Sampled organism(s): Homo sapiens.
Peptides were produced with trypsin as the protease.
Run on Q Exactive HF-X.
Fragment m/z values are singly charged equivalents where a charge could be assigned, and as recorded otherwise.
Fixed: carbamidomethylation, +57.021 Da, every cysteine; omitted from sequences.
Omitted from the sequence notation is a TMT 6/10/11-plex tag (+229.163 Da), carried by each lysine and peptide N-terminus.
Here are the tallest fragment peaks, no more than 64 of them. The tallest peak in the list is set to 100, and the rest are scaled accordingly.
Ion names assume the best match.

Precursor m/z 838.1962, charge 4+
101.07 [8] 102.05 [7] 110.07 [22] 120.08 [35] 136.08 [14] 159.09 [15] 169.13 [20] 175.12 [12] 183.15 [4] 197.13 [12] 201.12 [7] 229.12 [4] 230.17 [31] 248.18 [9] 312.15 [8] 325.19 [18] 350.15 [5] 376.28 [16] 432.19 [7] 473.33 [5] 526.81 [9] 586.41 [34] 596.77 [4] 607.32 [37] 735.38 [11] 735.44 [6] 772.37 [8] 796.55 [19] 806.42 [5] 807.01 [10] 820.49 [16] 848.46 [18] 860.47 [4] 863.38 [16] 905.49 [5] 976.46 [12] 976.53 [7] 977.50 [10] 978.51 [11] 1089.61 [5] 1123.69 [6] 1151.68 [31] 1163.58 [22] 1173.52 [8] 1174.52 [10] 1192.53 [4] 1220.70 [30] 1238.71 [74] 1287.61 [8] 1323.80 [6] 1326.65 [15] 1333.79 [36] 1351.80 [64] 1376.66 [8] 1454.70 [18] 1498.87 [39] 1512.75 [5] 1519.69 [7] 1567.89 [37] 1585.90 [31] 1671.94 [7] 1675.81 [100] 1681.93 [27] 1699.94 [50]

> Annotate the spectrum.
Q immonium (101.07) | E immonium (102.05) | F immonium (120.08) | Y immonium (136.08) | W immonium (159.09) | int(PV-CO) (169.13) | y1 (175.12) | int(PV) (197.13) | int(SL) (201.12) | cleaved tag (230.17) | int(PVQ) (325.19) | int(YW) (350.15) | b6++ (526.81) | y5 (607.32) | y6 (735.38) | y7 (848.46) | y8 (977.50) | y8 isotope (978.51) | a7 (1123.69) | b7 (1151.68) | y9 (1163.58) | b8-H2O (1220.70) | b8 (1238.71) | a9 (1323.80) | y10 (1326.65) | b9-H2O (1333.79) | b9 (1351.80) | y11 (1454.70) | b10 (1498.87) | b11-H2O (1567.89) | b11 (1585.90) | a12 (1671.94) | b12-H2O (1681.93) | b12 (1699.94)

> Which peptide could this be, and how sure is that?
* KASYSGVSLFSNPVQYWEIQPSTFR (confident)

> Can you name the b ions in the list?
b6, b7, b8, b9, b10, b11 and b12.